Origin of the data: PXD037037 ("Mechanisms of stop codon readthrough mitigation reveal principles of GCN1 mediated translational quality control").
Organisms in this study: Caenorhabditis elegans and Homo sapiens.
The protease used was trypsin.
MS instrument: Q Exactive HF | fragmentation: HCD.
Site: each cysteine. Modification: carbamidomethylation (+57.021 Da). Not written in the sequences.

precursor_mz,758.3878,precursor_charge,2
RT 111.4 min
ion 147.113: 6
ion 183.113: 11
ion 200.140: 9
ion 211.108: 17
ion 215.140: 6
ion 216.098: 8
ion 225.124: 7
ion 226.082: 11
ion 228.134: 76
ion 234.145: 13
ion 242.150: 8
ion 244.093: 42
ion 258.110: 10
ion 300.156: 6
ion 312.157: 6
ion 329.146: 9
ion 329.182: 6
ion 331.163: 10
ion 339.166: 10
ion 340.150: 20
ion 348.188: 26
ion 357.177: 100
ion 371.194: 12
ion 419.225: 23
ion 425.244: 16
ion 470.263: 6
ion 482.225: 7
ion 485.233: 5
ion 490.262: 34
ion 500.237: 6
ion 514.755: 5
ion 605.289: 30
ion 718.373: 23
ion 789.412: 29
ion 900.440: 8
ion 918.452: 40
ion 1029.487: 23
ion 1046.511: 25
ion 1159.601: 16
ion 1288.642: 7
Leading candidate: INELQEALDAANSK
Chance of being right: 0.99
Mods: none; Elemental formula: C63H106N18O25; Monoisotopic mass: 1514.7577 Da; Bond coverage: 12 of 13; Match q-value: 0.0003; Protein match: Myosin-4 (unc-54, P02566); Position in protein: 1406-1419; Measured neutral mass: 1514.761 Da; Order not shown by the fragments: I1-N2
Peak annotations: 357.177 b3+; 228.134 b2+; 244.093 internal NE; 918.452 y9+; 490.262 y5+; 605.289 y6+; 789.412 y8+; 348.188 y3+; 1046.511 y10+; 718.373 y7+; 419.225 y4+; 1029.487 y10-NH3+; 340.150 b3-NH3+; 211.108 b2-NH3+; 1159.601 y11+; 234.145 y2+; 371.194 internal ELQ; 226.082 internal NE-H2O; 258.110 internal QE; 339.166 b3-H2O+; 331.163 y3-NH3+; 200.140 a2+; 329.146 internal QEA; 900.440 y9-H2O+; 242.150 internal LQ; 216.098 internal NE-CO; 1288.642 y12+; 470.263 b4+; 300.156 internal ALD; 147.113 y1+; 500.237 internal ELQE; 329.182 a3+; 514.755 y10-H2O++; 485.233 internal NELQ